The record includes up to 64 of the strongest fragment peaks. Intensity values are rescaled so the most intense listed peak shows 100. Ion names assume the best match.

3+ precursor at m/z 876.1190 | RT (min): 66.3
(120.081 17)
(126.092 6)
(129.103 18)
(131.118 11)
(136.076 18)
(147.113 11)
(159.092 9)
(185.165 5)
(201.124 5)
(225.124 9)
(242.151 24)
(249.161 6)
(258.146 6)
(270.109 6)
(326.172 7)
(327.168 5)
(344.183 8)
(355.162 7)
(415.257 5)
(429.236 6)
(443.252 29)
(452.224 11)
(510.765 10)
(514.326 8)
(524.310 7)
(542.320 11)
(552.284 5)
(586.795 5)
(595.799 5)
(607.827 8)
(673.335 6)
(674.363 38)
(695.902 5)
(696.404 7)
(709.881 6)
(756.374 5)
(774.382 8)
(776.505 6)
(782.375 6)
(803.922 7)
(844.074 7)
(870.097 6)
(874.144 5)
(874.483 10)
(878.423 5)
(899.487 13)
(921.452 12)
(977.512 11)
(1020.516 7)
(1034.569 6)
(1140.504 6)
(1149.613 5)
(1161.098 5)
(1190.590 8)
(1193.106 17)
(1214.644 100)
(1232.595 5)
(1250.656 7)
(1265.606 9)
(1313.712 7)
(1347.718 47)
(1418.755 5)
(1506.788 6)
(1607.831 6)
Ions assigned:
147.113	y1+
776.505	y7+
1149.613	y10+
1250.656	y11+
1347.718	y12+
674.363	y12++
1418.755	y13+
709.881	y13++
803.922	y15++
977.512	y18++
1193.106	y22++
242.151	b2+
673.335	b6+
774.382	b7+
921.452	b8+
1020.516	b9+
129.103	y1-H2O+
225.124	b2-NH3+
756.374	b7-H2O+
1190.590	b11-H2O+
120.081	immonium F
Best match: LQGM[Oxidation]NITFVTSAPTDEEGFALLKK
Reliability: 99%
Chemical formula: C117H188N28O38S; Calculated mass: 2625.3360 Da; Error: -0.3 ppm; Intensity explained: 39%; Bond coverage: 11 of 23; Residues the ladder does not order: L1-Q2, G3-I6, T10-S11, D15-E17, G18-K23

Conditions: Conditions of this sample: organism: mouse cecal microbiota; treatment: 100% U-13C glucose labelling; medium: deoxygenated M9 medium with 0.3 g/L sodium thioglycolate; setting: anaerobic incubation. Digestion of the proteins employed trypsin. How were the spectra acquired? On Orbitrap Fusion Lumos, using HCD.